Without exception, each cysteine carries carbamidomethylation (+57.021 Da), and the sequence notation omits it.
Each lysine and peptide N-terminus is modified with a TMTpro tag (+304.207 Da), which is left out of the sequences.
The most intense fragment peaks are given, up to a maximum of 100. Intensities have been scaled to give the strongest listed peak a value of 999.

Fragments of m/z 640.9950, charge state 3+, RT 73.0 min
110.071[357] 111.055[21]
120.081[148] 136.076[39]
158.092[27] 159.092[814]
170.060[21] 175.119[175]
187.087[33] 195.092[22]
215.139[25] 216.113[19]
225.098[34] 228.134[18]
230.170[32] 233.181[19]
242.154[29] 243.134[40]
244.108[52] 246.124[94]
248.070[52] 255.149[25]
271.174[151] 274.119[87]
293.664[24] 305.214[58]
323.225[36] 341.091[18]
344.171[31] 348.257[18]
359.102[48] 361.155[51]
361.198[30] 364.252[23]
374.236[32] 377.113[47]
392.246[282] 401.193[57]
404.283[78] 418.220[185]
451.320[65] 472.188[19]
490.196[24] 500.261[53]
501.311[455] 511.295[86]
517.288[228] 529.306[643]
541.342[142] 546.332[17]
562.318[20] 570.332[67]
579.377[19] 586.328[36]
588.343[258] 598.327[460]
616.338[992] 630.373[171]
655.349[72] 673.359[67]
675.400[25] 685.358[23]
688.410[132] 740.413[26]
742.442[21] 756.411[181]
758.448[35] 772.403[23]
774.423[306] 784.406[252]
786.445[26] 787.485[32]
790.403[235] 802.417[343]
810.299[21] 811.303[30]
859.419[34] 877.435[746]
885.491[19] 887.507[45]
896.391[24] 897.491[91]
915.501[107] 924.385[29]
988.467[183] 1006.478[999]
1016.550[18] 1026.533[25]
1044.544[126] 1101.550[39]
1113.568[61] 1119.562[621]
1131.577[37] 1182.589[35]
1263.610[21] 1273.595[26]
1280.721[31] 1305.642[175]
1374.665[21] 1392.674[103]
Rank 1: SHSWLESCIVGWR (0.99)
Mass error: -0.3 ppm; Intensity explained: 84%; Backbone bonds with an ion: 12 of 12; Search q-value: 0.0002; Protein: Mannose-1-phosphate guanylyltransferase catalytic subunit beta (Gmppb, A6I329); Residues: 299-311; Species: Rattus norvegicus; Order not shown by the fragments: none
Interpreted peaks: 110.071 Imm-H; 158.092 y1-NH3; 159.092 Imm-W; 175.119 y1; 215.139 int LE-CO; 216.113 int GW-CO; 225.098 int HS; 243.134 int LE; 244.108 int GW; 246.124 int SW-CO; 248.070 int SC; 274.119 int SW; 305.214 whole tag; 344.171 y2-NH3; 359.102 int ESC-H2O; 361.155 int SCI; 361.198 y2; 364.252 a1; 377.113 int ESC; 392.246 b1; 401.193 y3-NH3; 418.220 y3; 490.196 int LESC; 500.261 y4-NH3; 501.311 a2; 511.295 b2-H2O; 517.288 y4; 529.306 b2; 588.343 a3; 598.327 b3-H2O; 616.338 b3; 630.373 y5; 774.423 a4; 784.406 b4-H2O; 790.403 y6; 802.417 b4; 859.419 y7-H2O; 877.435 y7; 887.507 a5; 897.491 b5-H2O; 915.501 b5; 988.467 y8-H2O; 1006.478 y8; 1016.550 a6; 1026.533 b6-H2O; 1044.544 b6; 1101.550 y9-H2O; 1113.568 b7-H2O; 1119.562 y9; 1131.577 b7; 1273.595 b8-H2O; 1305.642 y10; 1374.665 y11-H2O; 1392.674 y11

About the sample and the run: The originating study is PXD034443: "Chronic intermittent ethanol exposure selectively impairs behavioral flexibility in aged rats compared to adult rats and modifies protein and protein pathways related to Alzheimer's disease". This sample is of Rattus norvegicus origin. Recorded for this sample: material: hippocampus; time: young adult (8 weeks old at start); tmt mix: ethanol gavage and water gavage rats; fraction: 10. Digest: trypsin. Instrument used: Q Exactive HF.